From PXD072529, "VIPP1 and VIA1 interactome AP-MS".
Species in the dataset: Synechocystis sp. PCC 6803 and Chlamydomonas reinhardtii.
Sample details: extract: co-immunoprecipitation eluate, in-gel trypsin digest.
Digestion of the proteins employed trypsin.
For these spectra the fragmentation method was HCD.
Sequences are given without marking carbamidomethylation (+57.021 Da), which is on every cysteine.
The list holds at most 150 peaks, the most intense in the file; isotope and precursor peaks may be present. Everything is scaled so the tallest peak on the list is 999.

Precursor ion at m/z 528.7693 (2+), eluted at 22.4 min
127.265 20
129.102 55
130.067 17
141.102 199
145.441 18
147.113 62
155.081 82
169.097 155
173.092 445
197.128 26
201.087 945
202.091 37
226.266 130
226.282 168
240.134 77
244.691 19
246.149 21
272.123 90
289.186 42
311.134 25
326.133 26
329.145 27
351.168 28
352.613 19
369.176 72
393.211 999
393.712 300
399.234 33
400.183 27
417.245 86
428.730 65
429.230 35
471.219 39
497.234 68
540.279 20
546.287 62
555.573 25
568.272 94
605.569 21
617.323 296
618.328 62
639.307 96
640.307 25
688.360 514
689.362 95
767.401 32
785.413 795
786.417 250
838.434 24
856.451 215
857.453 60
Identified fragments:
y8++	393.211
b2	201.087
y8	785.413
y7	688.360
a2	173.092
y8++ iso1	393.712
y6	617.323
y8 iso1	786.417
y9	856.451
int. AP-CO	141.102
int. AP	169.097
y7 iso1	689.362
int. PAAEQA	568.272
b3	272.123
y4	417.245
int. APA	240.134
b4	369.176
int. PAAEQ	497.234
y9++	428.730
y1	147.113
y5	546.287
y6 iso1	618.328
y9 iso1	857.453
y1-H2O	129.102
y3	289.186
b2 iso1	202.091
y9++ iso1	429.230
y4-H2O	399.234
y8-H2O	767.401
b4-H2O	351.168
int. AAEQ	400.183
int. AEQ	329.145
int. AEQ-H2O	311.134
y9-H2O	838.434
Leading candidate: AEAPAAEQAAK
Est. probability: 99%
Precursor mass error: -0.7 ppm; Intensity explained: 89%; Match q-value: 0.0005; Measured neutral mass: 1055.524 Da; Peptide ends: one end was not made by the enzyme; Stretches of unproven order: A1-E2